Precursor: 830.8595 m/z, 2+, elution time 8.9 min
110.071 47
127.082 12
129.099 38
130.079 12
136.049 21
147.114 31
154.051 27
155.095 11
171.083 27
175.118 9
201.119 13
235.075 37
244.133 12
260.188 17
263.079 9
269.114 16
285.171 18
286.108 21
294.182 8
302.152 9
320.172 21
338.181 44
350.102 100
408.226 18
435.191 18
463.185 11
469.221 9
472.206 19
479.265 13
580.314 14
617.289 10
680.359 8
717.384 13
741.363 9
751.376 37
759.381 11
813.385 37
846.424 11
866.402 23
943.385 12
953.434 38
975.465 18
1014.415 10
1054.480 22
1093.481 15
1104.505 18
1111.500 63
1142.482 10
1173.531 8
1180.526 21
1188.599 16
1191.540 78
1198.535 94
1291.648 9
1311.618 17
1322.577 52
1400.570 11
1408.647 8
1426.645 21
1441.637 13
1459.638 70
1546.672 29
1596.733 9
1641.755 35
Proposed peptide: SM(+15.99)DLSGTSDGNTANFK
Certainty: near certain
Chemical formula: C66H105N19O29S | Mass error: -0.1 ppm | Matched intensity: 39% | Bonds covered: 13 of 15 | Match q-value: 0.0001 | Neutral mass: 1659.704 Da | Order not fixed by the main ion series: S1-M2, G10-N11
Fragment ions:
mz,ion
350.102,b3
1198.535,y12
1111.500,y11
953.434,y9
235.075,b2
751.376,y7
147.114,y1
866.402,y8
1054.480,y10
1180.526,y12-H2O
1426.645,y14
435.191,a4
408.226,y3
1311.618,y13
580.314,y5
479.265,y4
463.185,b4
294.182,y2
1408.647,y14-H2O

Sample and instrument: Digestion protease: trypsin.